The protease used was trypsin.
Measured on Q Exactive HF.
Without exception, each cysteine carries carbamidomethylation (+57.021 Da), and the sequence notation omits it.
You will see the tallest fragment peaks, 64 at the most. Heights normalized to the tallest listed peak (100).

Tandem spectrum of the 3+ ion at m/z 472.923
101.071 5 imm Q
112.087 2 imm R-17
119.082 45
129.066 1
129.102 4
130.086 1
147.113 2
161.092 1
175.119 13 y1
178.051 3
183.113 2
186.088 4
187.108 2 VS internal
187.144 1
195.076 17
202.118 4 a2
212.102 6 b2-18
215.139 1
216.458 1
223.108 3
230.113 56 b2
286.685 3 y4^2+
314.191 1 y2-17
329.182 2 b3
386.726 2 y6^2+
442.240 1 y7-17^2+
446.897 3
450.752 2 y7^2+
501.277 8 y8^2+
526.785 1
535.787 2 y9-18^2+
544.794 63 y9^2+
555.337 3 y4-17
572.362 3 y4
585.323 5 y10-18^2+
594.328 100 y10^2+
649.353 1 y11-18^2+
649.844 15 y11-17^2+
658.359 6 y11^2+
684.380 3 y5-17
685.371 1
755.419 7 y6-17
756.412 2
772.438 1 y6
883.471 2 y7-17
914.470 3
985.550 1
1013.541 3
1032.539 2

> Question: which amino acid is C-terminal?
The residue is arginine (R).

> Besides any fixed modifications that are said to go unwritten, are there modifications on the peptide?
No, there is none to report.

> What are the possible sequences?
TQVSTQAEQLRR
Certainty: 0.99

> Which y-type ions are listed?
y1, y4, y6, y7, y8, y9, y10 and y11.

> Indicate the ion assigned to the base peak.
That's y10^2+ at m/z 594.328, in other words the last 10 residues (VSTQAEQLRR), charge 2+.

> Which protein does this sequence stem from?
Apolipoprotein A-IV (APOA4, P06727), residues 144 to 155.